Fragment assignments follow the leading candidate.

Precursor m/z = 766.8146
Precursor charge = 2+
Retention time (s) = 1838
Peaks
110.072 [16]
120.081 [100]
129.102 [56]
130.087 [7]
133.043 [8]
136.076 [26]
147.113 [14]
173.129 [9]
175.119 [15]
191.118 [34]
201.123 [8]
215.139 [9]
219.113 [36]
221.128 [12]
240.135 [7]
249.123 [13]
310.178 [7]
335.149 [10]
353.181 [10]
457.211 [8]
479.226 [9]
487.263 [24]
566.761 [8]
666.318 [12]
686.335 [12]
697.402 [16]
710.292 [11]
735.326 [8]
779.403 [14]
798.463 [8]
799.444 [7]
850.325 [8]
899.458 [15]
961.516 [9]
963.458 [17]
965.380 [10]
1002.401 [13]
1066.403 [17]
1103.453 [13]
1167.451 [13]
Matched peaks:
imm F: 120.081
y1-18: 129.102
b2: 219.113
a2: 191.118
imm Y: 136.076
y8: 1066.403
y1: 147.113
y8-64: 1002.401
int(FT): 249.123
y9-64: 1103.453
y9: 1167.451
int(FT-28): 221.128
y3: 457.211
y6: 850.325
y1-17: 130.087
y2: 310.178
Rank 1: FAFTTDDYDM(ox)YK
Conf.: 99%
Formula: C70H93N13O24S
Mass error: -2.0 ppm
Explained intensity: 58%
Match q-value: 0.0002
Observed mass: 1531.615 Da
Residues the ladder does not order: F1-A2, T5-D6, D7-D9

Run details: The biological source of the sample is Pocillopora acuta. Recorded for this sample: material: whole larvae (pool of 10); time: planula larva. The digest was prepared with trypsin. Spectra were recorded on Q Exactive HF using HCD fragmentation.